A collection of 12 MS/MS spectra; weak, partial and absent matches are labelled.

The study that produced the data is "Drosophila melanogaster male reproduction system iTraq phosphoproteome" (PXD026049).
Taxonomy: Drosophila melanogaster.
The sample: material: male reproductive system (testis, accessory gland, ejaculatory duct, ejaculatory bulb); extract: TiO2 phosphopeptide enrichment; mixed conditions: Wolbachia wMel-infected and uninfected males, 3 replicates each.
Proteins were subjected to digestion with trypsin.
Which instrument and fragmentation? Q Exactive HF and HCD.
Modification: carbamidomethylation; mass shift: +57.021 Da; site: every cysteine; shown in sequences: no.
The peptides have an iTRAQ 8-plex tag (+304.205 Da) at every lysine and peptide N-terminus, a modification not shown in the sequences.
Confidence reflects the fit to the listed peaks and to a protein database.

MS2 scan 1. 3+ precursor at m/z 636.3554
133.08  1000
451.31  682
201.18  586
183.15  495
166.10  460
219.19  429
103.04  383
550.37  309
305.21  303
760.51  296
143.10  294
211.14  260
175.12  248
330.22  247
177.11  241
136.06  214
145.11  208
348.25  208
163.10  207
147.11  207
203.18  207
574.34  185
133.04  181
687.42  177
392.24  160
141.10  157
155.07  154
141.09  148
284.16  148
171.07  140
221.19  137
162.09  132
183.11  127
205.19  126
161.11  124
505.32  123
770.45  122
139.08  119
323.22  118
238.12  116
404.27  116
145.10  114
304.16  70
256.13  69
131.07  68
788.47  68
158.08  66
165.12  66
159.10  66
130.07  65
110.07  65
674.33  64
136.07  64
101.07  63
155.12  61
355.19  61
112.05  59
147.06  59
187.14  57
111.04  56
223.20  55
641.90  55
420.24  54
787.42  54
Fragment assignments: nothing assigned
Peptide candidates: no peptide assigned

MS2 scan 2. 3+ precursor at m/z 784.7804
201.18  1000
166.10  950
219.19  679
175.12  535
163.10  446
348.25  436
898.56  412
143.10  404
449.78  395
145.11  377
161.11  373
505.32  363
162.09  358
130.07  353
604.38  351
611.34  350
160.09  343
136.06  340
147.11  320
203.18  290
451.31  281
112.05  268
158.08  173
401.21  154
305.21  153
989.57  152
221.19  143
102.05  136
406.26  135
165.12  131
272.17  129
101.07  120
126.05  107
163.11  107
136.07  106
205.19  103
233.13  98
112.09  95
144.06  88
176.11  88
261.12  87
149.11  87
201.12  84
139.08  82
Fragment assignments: y1 +R (175.12); y2 +P (272.17); y5 +PPK (898.56); y5++ (449.78); b1 +T (406.26); b2 +V (505.32); b3 +V (604.38); b8 (989.57); imm. R-NH3 (112.09); cleaved tag (305.21)
Peptide candidates:
1. TVVLGSGAVAGGT[+79.9663]PPKPR (confidence 50%)
2. TVVLGS[+79.9663]GAVAGGTPPKPR (confidence 15%)
Too few site-determining ions to place the modification firmly.

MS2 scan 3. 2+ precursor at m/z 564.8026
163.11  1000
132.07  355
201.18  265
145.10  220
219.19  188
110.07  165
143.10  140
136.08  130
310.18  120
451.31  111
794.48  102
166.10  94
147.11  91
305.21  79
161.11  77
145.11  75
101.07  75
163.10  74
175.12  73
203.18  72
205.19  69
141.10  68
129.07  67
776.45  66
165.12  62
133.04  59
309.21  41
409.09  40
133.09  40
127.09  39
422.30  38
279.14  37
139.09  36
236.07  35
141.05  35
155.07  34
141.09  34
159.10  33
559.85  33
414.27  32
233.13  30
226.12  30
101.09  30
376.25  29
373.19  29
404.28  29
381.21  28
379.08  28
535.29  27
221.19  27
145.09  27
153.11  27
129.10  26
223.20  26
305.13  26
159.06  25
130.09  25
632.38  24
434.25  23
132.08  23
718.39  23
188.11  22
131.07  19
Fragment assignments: nothing assigned
Peptide candidates: unidentified

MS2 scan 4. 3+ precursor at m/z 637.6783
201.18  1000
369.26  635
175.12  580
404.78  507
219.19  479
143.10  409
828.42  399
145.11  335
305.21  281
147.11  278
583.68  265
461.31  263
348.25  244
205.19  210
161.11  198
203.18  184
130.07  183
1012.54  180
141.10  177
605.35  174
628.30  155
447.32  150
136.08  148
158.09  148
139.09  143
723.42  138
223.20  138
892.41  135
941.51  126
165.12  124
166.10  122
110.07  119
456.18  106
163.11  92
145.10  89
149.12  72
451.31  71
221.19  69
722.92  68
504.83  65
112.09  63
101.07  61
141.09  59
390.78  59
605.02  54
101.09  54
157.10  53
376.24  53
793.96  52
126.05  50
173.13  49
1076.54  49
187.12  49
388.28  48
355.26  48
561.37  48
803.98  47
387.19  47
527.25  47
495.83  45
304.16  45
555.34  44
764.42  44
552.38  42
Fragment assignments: y1 +R (175.12); y2 +E (304.16); b1++ +K (369.26); b2++ +A (404.78); b3++ +I (461.31); b4++ +S (504.83); b5++ +L (561.37); y1-NH3 (158.09); y3-CH4SO (387.19); y8-H3PO4 (892.41); y10-H3PO4 (1076.54); b4-H2O++ (495.83); b5-H2O++ (552.38); parent-H3PO4+++ (605.02); imm. R-NH3 (112.09); cleaved tag (305.21)
Peptide candidates:
1. KAISLT[+79.9663]ASM[+15.9949]ER (confidence 25%)
2. KAISLTAS[+79.9663]M[+15.9949]ER (confidence 25%)
3. KAIS[+79.9663]LTASM[+15.9949]ER (confidence 20%)
Too few site-determining ions to place the modification firmly.

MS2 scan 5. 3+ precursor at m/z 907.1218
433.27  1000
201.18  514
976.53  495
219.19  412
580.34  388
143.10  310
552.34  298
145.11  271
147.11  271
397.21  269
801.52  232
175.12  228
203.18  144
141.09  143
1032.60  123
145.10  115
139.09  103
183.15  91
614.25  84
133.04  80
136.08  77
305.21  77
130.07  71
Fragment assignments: y1 +R (175.12); y4 +PPK (801.52); y6 +AC (1032.60); b1 +Q (433.27); b2 +F (580.34); b6 (976.53); a2 (552.34); internal-PLAD (397.21); imm. C(cam) (133.04); cleaved tag (305.21)
Peptide candidates:
1. QFPLADPAS[+79.9663]NFDACPPKR (confidence 90%)

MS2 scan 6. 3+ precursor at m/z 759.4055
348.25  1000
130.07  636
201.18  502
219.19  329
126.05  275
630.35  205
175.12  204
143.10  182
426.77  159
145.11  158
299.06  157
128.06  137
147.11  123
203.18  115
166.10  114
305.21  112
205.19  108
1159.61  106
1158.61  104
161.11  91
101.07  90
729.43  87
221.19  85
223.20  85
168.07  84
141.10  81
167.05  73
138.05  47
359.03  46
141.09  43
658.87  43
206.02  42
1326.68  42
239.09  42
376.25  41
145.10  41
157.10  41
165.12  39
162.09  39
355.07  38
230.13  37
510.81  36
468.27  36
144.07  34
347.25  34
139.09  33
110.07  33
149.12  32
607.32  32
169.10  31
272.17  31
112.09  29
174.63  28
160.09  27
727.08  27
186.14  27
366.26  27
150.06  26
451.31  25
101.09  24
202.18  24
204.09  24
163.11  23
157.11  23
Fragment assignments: y1 +R (175.12); y6 (630.35); y7 +V (729.43); y12 (1158.61); b2++ +KD (426.77); y1-H2O (157.11); y14-H3PO4 (1326.68); b4-H3PO4++ (510.81); imm. R-NH3 (112.09); y12 isotope (1159.61)
Peptide candidates:
1. KDVS[+79.9663]PSGSTVPATSVR (confidence 65%)

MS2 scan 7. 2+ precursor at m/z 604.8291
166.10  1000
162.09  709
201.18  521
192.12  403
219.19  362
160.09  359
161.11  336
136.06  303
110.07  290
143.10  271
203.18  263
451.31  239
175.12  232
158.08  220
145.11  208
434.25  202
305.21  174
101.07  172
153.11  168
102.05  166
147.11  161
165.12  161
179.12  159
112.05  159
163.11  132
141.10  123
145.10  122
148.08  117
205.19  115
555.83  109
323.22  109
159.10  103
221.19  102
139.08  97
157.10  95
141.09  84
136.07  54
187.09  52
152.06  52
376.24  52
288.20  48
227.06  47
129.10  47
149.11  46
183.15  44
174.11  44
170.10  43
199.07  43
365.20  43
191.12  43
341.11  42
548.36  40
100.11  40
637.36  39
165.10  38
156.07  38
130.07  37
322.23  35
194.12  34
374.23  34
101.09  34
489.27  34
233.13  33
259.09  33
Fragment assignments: nothing assigned
Peptide candidates: no peptide assigned

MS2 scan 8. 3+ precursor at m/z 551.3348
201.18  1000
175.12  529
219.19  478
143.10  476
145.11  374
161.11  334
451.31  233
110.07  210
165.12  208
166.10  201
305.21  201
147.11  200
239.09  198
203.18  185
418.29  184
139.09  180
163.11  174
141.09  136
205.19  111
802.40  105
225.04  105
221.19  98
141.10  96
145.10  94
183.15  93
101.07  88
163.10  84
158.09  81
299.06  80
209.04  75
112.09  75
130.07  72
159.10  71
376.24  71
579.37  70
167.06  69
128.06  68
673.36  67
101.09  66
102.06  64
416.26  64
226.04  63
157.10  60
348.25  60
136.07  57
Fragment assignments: y1 +R (175.12); y3 +QL (416.26); y5 +QE (673.36); y6 +E (802.40); b1 +L (418.29); y1-NH3 (158.09); imm. Q (101.07); imm. E (102.06); imm. R-NH3 (112.09); cleaved tag (305.21)
Peptide candidates:
1. LKEQEQLR (confidence 90%)

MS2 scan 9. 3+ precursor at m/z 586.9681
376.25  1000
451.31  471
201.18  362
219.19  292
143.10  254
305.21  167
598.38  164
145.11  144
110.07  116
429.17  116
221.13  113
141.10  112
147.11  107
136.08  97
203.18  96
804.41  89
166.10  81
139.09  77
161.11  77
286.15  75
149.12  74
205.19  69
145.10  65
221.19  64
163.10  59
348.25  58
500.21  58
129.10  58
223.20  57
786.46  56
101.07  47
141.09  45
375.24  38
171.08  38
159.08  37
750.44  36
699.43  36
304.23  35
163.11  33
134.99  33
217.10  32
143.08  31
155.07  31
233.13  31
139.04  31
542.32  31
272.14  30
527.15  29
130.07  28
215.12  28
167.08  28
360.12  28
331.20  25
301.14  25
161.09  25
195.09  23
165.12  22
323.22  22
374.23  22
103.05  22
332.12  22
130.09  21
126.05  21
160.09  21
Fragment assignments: y1 +K (451.31); y2 +F (598.38); y3 +T (699.43); y4 +S (786.46); b1 +A (376.25); b3-H3PO4 (542.32); b5-H3PO4 (804.41); a1 (348.25); internal-PS[+79.9663]FD (527.15); cleaved tag (305.21)
Peptide candidates:
1. APS[+79.9663]FDASTFK (confidence 95%)

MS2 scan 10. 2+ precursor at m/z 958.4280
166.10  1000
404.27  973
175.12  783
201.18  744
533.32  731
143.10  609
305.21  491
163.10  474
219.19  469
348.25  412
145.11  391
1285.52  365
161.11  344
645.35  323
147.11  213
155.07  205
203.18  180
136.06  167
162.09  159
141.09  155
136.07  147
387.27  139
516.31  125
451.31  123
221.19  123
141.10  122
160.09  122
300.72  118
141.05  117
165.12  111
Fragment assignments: y1 +R (175.12); y3 +LV (387.27); y4 +E (516.31); y5 +E (645.35); b1 +V (404.27); b2 +E (533.32); cleaved tag (305.21)
Peptide candidates:
1. VEPEDDS[+79.9663]DEELVR (confidence 90%)

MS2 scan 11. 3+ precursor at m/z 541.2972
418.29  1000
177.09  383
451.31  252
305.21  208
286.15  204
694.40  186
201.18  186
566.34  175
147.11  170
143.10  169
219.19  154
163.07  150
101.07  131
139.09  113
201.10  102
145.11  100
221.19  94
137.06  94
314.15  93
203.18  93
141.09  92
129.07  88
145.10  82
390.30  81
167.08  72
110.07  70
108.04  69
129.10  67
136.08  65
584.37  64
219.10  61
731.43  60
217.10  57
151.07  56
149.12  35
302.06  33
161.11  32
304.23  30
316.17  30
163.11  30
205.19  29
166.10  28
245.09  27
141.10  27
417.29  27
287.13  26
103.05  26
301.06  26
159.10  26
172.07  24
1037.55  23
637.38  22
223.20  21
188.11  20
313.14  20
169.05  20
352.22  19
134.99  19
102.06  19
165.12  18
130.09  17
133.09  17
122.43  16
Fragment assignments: y1 +K (451.31); y2 +D (566.34); y3 +A (637.38); y4 +G (694.40); b1 +I (418.29); b3-H3PO4 (584.37); b4-H3PO4 (731.43); a1 (390.30)
Peptide candidates:
1. IPS[+79.9663]FVGADK (confidence 98%)

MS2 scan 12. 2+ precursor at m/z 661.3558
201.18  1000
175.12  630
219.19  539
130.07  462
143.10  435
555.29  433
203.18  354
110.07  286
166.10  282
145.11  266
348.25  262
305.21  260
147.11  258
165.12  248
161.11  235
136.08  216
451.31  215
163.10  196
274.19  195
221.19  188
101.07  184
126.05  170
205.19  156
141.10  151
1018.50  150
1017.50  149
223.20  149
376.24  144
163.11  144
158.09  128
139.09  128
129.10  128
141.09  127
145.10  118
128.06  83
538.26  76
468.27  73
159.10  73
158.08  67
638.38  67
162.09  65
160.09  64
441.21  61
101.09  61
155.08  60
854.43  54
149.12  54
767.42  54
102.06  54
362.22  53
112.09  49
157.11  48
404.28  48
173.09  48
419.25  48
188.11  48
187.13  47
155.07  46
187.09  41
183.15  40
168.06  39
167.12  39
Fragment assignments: y1 +R (175.12); y5 (555.29); y8 +GLE (854.43); b1 +Y (468.27); b3 +GL (638.38); b4 +E (767.42); y1-H2O (157.11); y1-NH3 (158.09); y4-NH3 (441.21); y5-NH3 (538.26); imm. E (102.06); imm. R-NH3 (112.09); imm. Y (136.08); cleaved tag (305.21)
Peptide candidates:
1. YGLEPPGER (confidence 55%)